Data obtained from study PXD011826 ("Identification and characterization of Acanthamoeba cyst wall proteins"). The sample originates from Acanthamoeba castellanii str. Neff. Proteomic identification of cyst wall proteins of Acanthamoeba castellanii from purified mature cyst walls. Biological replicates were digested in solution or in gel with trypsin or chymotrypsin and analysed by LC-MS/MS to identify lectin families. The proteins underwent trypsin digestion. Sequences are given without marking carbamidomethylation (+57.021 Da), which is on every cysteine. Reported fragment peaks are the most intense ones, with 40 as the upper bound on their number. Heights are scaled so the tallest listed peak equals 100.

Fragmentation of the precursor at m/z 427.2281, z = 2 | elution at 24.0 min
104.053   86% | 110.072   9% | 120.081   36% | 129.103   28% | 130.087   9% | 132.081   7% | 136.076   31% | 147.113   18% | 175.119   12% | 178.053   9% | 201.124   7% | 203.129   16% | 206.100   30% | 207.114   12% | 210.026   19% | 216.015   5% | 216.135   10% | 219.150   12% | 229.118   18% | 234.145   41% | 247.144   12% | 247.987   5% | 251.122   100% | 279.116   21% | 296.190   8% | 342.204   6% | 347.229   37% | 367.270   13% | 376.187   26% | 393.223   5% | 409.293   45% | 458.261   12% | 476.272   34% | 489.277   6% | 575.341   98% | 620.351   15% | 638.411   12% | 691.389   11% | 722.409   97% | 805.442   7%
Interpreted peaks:
y1 +K	147.113
y2 +S	234.145
y3 +L	347.229
y4 +E	476.272
y5 +V	575.341
y6 +F	722.409
b2 +MF	279.116
y1-H2O	129.103
y1-NH3	130.087
y2-H2O	216.135
y4-H2O	458.261
a2	251.122
int LS	201.124
int FV-CO	219.150
int VE	229.118
int FV	247.144
int VEL	342.204
int FVE	376.187
Imm-M	104.053
Imm-F	120.081
Peptide: MFVELSK [0.99]
PTMs: none; Molecular formula: C39H64N8O11S; Theoretical neutral mass: 852.4415 Da; Precursor mass error: +0.1 ppm; Matched intensity: 72%; Species: Acanthamoeba castellanii; Order taken from the database: none